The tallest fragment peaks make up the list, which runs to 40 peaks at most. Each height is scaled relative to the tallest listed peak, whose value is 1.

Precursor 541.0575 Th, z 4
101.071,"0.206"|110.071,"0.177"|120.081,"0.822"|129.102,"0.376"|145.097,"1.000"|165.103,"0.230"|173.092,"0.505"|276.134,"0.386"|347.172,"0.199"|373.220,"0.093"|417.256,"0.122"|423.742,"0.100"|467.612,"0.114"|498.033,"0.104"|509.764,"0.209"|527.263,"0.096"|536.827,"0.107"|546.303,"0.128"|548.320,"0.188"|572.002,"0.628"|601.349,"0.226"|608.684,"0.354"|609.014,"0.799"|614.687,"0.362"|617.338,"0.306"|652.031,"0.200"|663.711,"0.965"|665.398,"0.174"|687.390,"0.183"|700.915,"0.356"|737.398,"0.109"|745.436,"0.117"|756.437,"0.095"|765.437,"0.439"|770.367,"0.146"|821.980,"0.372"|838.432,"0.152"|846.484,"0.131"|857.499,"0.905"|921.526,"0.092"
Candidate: TAFQALEAKELLTKAEKGGR (high)
Mods: none
Theoretical neutral mass: 2160.1903 Da
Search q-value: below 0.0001
From protein: Small ribosomal subunit protein eS19 (rps19e, Q6M0W2)
Location: 99-118
Precursor neutral mass: 2160.201 Da
Ions assigned: {"101.071": "Q immonium", "120.081": "F immonium", "145.097": "a2", "173.092": "b2", "276.134": "int FQ", "347.172": "int AFQ", "373.220": "y7^2", "417.256": "y4", "423.742": "y8^2", "467.612": "y13^3", "498.033": "y18^4", "536.827": "y10^2", "546.303": "y5", "548.320": "y15^3", "572.002": "y16^3", "601.349": "y11^2", "614.687": "y17^3", "617.338": "y6", "663.711": "y18^3", "665.398": "y12^2", "687.390": "y19^3", "700.915": "y13^2", "745.436": "y7", "756.437": "y14-18^2", "765.437": "y14^2", "821.980": "y15^2", "846.484": "y8", "857.499": "y16^2", "921.526": "y17^2"}

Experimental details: The study's record names Nitratidesulfovibrio vulgaris str. Hildenborough and Methanococcus maripaludis S2. The sample: treatment: monoculture; material: whole cells; medium: CCMA medium, anaerobic, 37 °C; time: stationary phase. Proteins were digested with trypsin. These are HCD spectra acquired on Orbitrap Exploris 480.